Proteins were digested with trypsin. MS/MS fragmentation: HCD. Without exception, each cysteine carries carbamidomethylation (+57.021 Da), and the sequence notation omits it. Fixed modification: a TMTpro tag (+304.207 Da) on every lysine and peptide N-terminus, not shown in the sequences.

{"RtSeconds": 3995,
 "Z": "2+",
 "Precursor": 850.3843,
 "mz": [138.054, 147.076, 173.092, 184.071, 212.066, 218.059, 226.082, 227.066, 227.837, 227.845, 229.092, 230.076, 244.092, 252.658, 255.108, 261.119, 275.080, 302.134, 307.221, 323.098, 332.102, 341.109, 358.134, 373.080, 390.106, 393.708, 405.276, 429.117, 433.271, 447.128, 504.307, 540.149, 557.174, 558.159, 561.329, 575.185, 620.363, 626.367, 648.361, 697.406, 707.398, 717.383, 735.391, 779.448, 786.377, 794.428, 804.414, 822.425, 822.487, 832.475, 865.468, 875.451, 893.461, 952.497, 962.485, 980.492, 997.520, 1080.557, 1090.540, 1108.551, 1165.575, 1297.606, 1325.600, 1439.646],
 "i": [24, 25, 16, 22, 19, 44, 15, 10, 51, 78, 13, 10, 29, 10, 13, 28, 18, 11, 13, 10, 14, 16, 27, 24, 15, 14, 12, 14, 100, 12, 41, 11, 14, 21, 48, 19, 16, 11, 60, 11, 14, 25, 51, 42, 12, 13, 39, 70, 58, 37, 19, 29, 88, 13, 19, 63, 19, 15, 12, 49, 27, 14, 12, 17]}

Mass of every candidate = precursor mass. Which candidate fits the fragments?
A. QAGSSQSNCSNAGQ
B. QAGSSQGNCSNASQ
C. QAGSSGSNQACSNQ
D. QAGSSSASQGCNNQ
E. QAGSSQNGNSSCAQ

(D)
The matched b and y ions number 6 for A, 6 for B, 8 for C, 14 for D and 6 for E.

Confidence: 99%
Peak assignments: y1 147.08 | int GC 218.06 | int NN 229.09 | y2-17 244.09 | y2 261.12 | int CN 275.08 | int GCN 332.10 | y3-17 358.13 | a1 405.28 | b1 433.27 | b2 504.31 | b3 561.33 | y5-17 575.19 | a4 620.36 | b4 648.36 | a5 707.40 | b5-18 717.38 | b5 735.39 | a6 794.43 | b6-18 804.41 | b6 822.43 | a7 865.47 | b7-18 875.45 | b7 893.46 | a8 952.50 | b8-18 962.49 | b8 980.49 | a9 1080.56 | b9-18 1090.54 | b9 1108.55 | b10 1165.58 | a11 1297.61 | b11 1325.60 | b12 1439.65